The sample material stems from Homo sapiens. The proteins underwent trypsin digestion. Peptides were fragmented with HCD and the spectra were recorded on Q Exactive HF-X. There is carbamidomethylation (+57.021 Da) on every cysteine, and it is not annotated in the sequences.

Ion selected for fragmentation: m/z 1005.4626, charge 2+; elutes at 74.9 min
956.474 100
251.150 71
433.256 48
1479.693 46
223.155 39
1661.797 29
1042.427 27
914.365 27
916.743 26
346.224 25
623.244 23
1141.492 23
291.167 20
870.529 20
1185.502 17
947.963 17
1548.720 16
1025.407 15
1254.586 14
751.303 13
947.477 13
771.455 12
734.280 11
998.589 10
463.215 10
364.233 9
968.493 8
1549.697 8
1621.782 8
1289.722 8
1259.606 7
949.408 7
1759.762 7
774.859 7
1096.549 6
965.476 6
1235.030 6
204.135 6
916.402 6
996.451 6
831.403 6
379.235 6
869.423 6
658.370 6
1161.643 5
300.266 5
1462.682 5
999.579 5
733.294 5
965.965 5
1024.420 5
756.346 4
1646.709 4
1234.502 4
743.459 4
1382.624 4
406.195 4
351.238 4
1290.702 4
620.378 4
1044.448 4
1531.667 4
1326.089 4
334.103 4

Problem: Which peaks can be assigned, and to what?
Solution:
204.135 y2 +GK
291.167 y3 +S
406.195 y4 +D
463.215 y5 +G
623.244 y6 +C
751.303 y7 +Q
914.365 y8 +Y
1042.427 y9 +Q
1141.492 y10 +V
1254.586 y11 +L
1382.624 y12 +Q
1479.693 y13 +P
1646.709 y14 +S[Phospho]
1759.762 y15 +L
251.150 b2 +HL
364.233 b3 +L
756.346 b6 +S[Phospho]PQ
869.423 b7 +L
968.493 b8 +V
1096.549 b9 +Q
1259.606 b10 +Y
733.294 y7-H2O
734.280 y7-NH3
1024.420 y9-H2O
1025.407 y9-NH3
1462.682 y13-NH3
1548.720 y14-H3PO4
774.859 y14-H3PO4²⁺
1661.797 y15-H3PO4
831.403 y15-H3PO4²⁺
346.224 b3-H2O
433.256 b4-H3PO4
658.370 b6-H3PO4
771.455 b7-H3PO4
870.529 b8-H3PO4
998.589 b9-H3PO4
1161.643 b10-H3PO4
1621.782 b14-H3PO4
223.155 a2
956.474 parent-H3PO4²⁺
996.451 parent-H2O²⁺

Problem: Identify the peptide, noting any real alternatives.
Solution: HLLS[Phospho]PQLVQYQCGDSGK
Match confidence: very strong, 99%
Runners-up: none found

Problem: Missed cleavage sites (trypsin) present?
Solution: Zero.

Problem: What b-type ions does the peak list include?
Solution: b2, b3, b6, b7, b8, b9 and b10.

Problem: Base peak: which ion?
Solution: The ion parent-H3PO4²⁺ accounts for m/z 956.474: the whole peptide after loss of phosphoric acid.